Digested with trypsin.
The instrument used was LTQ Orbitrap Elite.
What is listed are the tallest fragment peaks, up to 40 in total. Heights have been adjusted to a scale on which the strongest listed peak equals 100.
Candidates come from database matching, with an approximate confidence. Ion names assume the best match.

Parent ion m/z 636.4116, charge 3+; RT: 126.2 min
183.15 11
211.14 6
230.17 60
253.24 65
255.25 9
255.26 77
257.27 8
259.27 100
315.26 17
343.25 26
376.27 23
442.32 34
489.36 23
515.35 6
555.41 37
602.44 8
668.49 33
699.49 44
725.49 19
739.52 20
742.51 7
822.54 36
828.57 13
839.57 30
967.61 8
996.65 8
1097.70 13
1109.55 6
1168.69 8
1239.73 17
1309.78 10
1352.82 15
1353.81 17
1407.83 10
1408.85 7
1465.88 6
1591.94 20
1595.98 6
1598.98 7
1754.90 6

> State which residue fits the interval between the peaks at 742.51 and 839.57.
The separation is 97.06, consistent with proline (P) at residue mass 97.05.

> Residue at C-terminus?
Lysine [K].

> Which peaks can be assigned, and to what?
- y1, 376.27
- y4, 742.51
- y5, 839.57
- y8, 1168.69
- y9, 1239.73
- y10, 1352.82
- b1, 343.25
- b2, 442.32
- b3, 555.41
- b4, 668.49
- b5, 739.52
- b7, 967.61
- y2-NH3, 515.35
- y4-NH3, 725.49
- y5-NH3, 822.54
- a1, 315.26
- whole tag, 230.17

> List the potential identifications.
[+229.1629]-LVIIANNTPPLRK[+229.1629], probability 99%
Probably mixed in: [+229.1629]-K[+229.1629]AVAPATIPILK[+229.1629], 3+, precursor 637.10. Ions: y2 489.36, y3 602.44, y4 699.49, b4 828.57, b6 996.65